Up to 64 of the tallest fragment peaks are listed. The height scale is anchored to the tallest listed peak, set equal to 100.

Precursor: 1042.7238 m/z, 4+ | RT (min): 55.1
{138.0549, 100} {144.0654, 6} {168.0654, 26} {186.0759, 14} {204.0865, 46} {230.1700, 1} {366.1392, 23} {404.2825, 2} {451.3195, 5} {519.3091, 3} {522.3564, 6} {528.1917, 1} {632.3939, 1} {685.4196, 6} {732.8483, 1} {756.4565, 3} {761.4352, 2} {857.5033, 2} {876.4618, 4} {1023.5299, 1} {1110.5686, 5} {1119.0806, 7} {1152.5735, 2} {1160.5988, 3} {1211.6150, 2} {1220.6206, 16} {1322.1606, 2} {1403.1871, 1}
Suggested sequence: [+304.2071]-VDLEDFENNTAYAK[+304.2071] plus an N-glycan near 1931 Da; its composition is open
ID confidence: 90%
Neutral mass: 4166.866 Da
Explained peaks:
138.0549,HexNAc fragment
144.0654,HexNAc fragment
168.0654,HexNAc-2H2O
186.0759,HexNAc-H2O
204.0865,HexNAc
366.1392,HexHexNAc
404.2825,b1+
451.3195,y1+
519.3091,b2+
522.3564,y2+
528.1917,Hex2HexNAc
632.3939,b3+
685.4196,y3+
756.4565,y4+
761.4352,b4+
857.5033,y5+
876.4618,b5+
1023.5299,b6+
1119.0806,Y0++
1152.5735,b7+
1220.6206,Y1++
1322.1606,Y2++
1403.1871,Y3++

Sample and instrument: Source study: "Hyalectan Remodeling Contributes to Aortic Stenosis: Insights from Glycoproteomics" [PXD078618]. Sample from Homo sapiens. Conditions of this sample: material: aortic valve leaflet; extract: guanidine HCl extract, glycopeptide enriched (HILIC-Z); multiplexed groups: control valve, noncalcified and calcified regions of diseased valve, pooled reference. The protease used was trypsin. Spectra from Orbitrap Ascend, fragmentation method HCD.